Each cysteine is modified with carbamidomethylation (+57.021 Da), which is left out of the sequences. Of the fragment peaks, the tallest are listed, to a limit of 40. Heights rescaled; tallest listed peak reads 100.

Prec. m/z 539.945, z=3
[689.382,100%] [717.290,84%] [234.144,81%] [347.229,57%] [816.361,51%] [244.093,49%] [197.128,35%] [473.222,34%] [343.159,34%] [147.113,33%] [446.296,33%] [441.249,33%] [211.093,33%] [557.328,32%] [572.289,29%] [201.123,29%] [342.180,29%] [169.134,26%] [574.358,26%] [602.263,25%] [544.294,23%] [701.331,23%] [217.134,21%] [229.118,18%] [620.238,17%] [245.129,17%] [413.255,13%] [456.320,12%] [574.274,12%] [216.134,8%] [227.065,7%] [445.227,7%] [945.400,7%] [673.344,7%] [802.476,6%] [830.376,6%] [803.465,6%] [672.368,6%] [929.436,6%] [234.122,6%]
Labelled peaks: 689.38 is y6+, 717.29 is int PPFMED, 234.14 is y2+, 347.23 is y3+, 816.36 is b7+, 244.09 is int DQ, 197.13 is b2+, 473.22 is int PPFM, 343.16 is int DQV, 147.11 is y1+, 446.30 is y4+, 441.25 is b4+, 557.33 is y5-NH3+, 572.29 is b5+, 201.12 is int LS, 342.18 is int PPF, 169.13 is a2+, 574.36 is y5+, 602.26 is int PPFME, 544.29 is a5+, 701.33 is b6+, 217.13 is int PF-CO, 229.12 is int DL, 620.24 is int PFMED, 245.13 is int PF, 413.26 is a4+, 216.13 is y2-H2O+, 929.44 is b8+
Proposed sequence: VPPFMEDLDQVLSK
Assignment confidence: very strong
Other candidates: none in contention
Mods: none | Monoisotopic mass: 1616.8120 Da | Intensity explained: 89% | Measured neutral mass: 1616.813 Da

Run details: Recorded for this sample: organism: Bdellovibrio bacteriovorus; material: cells; extract: whole cell extract; method: Q Exactive, HCD, 120 min gradient. For digestion, trypsin was used. How were the ions fragmented? By HCD.